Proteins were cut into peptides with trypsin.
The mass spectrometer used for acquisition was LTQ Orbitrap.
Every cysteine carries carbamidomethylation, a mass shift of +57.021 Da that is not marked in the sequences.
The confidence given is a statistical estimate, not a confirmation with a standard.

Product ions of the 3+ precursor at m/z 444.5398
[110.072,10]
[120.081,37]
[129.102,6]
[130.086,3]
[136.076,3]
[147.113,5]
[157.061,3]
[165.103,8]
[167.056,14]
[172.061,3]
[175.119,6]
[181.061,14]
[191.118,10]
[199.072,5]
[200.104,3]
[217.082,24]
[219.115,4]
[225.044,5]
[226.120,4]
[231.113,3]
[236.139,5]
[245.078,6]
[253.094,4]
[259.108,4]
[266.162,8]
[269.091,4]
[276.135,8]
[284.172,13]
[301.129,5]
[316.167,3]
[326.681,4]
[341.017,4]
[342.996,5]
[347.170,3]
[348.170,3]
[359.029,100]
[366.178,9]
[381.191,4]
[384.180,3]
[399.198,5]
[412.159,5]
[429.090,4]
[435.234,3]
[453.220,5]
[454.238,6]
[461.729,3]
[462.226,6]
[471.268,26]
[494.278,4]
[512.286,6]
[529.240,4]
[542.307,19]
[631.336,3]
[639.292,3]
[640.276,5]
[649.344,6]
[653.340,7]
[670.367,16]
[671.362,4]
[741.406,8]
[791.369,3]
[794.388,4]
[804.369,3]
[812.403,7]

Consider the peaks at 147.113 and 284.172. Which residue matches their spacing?
The distance between the peaks is 137.059, which fits the residue mass of histidine (H), 137.059.

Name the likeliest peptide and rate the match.
DEFQYHIDHK, secure

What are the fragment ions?
110.072 (Imm-H), 120.081 (Imm-F), 129.102 (y(1)-H2O+), 130.086 (y(1)-NH3+), 136.076 (Imm-Y), 147.113 (y(1)+), 200.104 (y(3)++), 217.082 (a(2)+), 245.078 (b(2)+), 266.162 (y(2)-H2O+), 284.172 (y(2)+), 316.167 (y(5)-H2O++), 366.178 (int. HID), 381.191 (y(3)-H2O+), 399.198 (y(3)+), 461.729 (y(7)-H2O++), 462.226 (y(7)-NH3++), 494.278 (y(4)-H2O+), 512.286 (y(4)+), 529.240 (int. YHID), 631.336 (y(5)-H2O+), 649.344 (y(5)+), 794.388 (y(6)-H2O+), 812.403 (y(6)+)

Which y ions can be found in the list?
y1, y2, y3, y4, y5 and y6.

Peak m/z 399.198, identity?
Identity of m/z 399.198: y(3)+ - the last 3 residues (DHK), charge 1+.